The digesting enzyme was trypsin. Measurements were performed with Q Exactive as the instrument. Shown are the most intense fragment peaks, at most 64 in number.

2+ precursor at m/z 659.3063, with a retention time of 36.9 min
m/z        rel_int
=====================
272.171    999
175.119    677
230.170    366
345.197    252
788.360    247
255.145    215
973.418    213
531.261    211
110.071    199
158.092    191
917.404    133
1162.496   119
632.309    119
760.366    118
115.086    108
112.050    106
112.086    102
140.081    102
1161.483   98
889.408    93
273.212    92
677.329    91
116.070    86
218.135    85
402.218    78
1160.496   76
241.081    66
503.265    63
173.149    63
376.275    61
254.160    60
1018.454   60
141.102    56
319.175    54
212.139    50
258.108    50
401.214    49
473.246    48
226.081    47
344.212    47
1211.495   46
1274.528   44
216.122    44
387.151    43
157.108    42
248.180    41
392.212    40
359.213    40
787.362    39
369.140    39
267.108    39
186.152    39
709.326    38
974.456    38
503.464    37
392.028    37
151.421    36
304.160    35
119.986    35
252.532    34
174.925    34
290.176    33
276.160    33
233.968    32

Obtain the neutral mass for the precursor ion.
1316.598 Da, the result of (m/z minus 1.00728) times 2.

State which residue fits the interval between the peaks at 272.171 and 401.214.
gap=129.043; residue=glutamate (E); residue mass=129.043

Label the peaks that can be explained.
y1	175.12
y2	272.17
y3	401.21
y6	787.36
y8	973.42
b1	345.20
b2	402.22
b3	531.26
b5	788.36
b6	917.40
y1-H2O	157.11
y1-NH3	158.09
y2-H2O	254.16
y2-NH3	255.15
a3	503.27
a5	760.37
a6	889.41
internal-EQ	258.11
internal-EEQ-H2O	369.14
internal-EEQ	387.15
R-NH3 immonium	112.09
cleaved tag	230.17

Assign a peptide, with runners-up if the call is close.
(tmt)-DGEEQEEPR
Match probability: 0.90
Runners-up: none

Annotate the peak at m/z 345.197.
The signal at m/z 345.197 corresponds to b1, namely the first residue (D), charge 1+.

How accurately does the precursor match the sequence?
The deviation from the calculated m/z of 659.3096 is -5.1 ppm.

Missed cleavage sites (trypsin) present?
No missed sites.

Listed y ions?
y1, y2, y3, y6 and y8.